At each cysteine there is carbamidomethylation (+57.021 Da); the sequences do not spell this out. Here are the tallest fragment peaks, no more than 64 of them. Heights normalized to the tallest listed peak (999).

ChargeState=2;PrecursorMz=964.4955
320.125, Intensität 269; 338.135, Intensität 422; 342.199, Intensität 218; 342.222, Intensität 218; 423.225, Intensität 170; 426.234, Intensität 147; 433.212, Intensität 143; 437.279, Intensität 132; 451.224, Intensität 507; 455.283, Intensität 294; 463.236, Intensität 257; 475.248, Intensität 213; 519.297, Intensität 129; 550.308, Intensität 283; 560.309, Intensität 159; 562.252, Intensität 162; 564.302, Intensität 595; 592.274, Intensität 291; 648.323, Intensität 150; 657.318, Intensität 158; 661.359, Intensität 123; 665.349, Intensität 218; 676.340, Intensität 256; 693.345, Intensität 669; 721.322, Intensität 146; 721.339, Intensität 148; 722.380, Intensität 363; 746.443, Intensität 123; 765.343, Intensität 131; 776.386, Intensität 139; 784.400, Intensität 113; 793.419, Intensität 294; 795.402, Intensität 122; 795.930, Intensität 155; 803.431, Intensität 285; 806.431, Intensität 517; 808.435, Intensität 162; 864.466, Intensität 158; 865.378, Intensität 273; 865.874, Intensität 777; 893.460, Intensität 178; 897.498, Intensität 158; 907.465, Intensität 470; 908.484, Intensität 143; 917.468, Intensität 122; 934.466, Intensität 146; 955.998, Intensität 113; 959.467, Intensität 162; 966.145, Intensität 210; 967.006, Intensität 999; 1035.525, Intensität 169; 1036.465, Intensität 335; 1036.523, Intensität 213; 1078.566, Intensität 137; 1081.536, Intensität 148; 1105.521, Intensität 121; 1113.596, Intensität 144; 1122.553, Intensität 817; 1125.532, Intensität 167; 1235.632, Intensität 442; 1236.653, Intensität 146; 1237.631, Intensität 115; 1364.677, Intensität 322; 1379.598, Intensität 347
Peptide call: SSYLIEISQNATADFLR (confidence 99%)
Mods: none
Monoisotopic mass: 1926.9687 Da
Error: +4.0 ppm
Intensity explained: 44%
Backbone bonds with an ion: 9 of 16
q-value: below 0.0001
Neutral mass: 1926.976 Da
Order not shown by the fragments: S1-Y3, T12-R17
Peak annotations: 722.380 y6; 793.419 y7; 907.465 y8; 1035.525 y9; 1122.553 y10; 1235.632 y11; 1364.677 y12; 795.930 y14(2+); 338.135 b3; 451.224 b4; 564.302 b5; 693.345 b6; 806.431 b7; 893.460 b8; 776.386 y7-NH3; 1105.521 y10-NH3; 320.125 b3-H2O; 433.212 b4-H2O; 423.225 a4; 665.349 a6; 1036.523 y9 isotope

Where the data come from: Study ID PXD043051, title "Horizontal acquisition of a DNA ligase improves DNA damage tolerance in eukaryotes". The biological material was derived from Adineta vaga. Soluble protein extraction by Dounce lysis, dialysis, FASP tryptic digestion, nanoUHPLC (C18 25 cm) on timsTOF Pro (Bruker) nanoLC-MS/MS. The sample: material: whole animal soluble protein extract. Protein cleavage by trypsin. These spectra were measured on timsTOF Pro.